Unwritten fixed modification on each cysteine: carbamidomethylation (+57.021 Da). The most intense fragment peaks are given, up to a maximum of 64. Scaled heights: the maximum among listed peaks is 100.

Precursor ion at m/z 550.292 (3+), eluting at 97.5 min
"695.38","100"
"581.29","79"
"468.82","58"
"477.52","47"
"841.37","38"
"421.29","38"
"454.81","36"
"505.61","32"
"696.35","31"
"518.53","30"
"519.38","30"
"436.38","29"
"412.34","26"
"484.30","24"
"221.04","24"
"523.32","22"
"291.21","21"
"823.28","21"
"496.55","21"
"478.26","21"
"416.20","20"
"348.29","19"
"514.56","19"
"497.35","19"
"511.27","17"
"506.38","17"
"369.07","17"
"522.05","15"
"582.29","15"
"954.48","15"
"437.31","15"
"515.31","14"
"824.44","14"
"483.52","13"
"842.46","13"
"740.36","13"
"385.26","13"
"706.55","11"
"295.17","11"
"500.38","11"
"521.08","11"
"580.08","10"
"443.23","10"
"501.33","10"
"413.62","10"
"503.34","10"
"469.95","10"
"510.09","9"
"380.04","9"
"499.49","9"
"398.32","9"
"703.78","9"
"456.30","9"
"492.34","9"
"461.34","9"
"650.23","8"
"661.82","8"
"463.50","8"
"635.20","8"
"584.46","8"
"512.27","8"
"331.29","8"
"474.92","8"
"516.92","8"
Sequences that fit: {"DHYIPNTLNPVFGR(+6)": "99%"}
Cleavages seen: 8 of 13; Species: Homo sapiens; Observed mass: 1647.854 Da
Marked peaks: 291.21 -> y_5++, 348.29 -> y_6++, 385.26 -> y_3, 412.34 -> b_7-H2O++, 416.20 -> b_3, 421.29 -> b_7++, 468.82 -> b_8-H2O++, 477.52 -> b_8++, 484.30 -> y_4, 511.27 -> b_4-H2O, 581.29 -> y_5, 582.29 -> y_5 isotope, 695.38 -> y_6, 696.35 -> y_6 isotope, 706.55 -> b_12++, 740.36 -> b_6, 841.37 -> b_7, 842.46 -> b_7 isotope, 954.48 -> b_8

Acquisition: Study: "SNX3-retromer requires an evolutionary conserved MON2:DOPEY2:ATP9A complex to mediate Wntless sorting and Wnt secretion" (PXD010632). The sample comes from Homo sapiens. Sample details: strain: RPE-1; material: cell lysate; extract: GFP nanotrap immunoprecipitation; silac channels: GFP (light), GFP-SNX3 (medium), GFP-SNX12 (heavy). The proteins had been digested by trypsin. For these measurements the instrument was LTQ Orbitrap Velos and fragmentation was done by CID. Expect fragment mass errors of up to 0.5 m/z.